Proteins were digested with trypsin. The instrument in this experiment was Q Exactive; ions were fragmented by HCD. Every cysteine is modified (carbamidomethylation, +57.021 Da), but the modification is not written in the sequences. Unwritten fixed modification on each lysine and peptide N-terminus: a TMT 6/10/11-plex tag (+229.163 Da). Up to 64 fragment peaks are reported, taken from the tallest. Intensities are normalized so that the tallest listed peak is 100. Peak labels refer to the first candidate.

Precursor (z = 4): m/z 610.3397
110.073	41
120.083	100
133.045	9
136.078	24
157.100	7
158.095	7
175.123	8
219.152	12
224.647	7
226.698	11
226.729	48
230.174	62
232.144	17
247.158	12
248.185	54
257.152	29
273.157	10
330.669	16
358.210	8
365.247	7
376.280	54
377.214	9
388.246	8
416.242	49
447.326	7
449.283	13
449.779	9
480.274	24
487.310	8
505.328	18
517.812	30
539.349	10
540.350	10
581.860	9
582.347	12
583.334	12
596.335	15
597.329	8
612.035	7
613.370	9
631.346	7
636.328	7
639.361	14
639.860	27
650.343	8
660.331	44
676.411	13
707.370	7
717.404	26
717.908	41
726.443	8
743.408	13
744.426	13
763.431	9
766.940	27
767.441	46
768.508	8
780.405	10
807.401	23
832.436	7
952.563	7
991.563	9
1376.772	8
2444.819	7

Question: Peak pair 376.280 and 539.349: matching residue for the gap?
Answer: Here the gap is 163.069, a match for tyrosine (Y) with its residue mass of 163.063.

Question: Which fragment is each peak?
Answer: [(376.280, "y1 +K"), (539.349, "y2 +Y"), (676.411, "y3 +H"), (952.563, "y5 +YL"), (581.860, "y7(2+) +PL"), (388.246, "y7(3+)"), (766.940, "y11(2+)"), (377.214, "b1 +M[+15.9949]"), (636.328, "b3 +VC"), (707.370, "b4 +A"), (110.073, "Imm-H"), (133.045, "Imm-C(cam)"), (136.078, "Imm-Y"), (230.174, "tag ion"), (767.441, "y11(2+) iso1")]

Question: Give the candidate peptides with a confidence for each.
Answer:
- M[+15.9949]VCAQAANANPLYLHYK: 0.99

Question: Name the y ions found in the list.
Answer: y1, y2, y3, y5, y7 and y11.

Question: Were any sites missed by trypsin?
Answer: There are none.

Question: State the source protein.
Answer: Threonine synthase 1, chloroplastic (TS1, Q9S7B5), residues 362 to 378 (other genes whose proteins hold it: 1).

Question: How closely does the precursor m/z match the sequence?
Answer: Compared with the calculated m/z (610.3236), the error amounts to +26.4 ppm.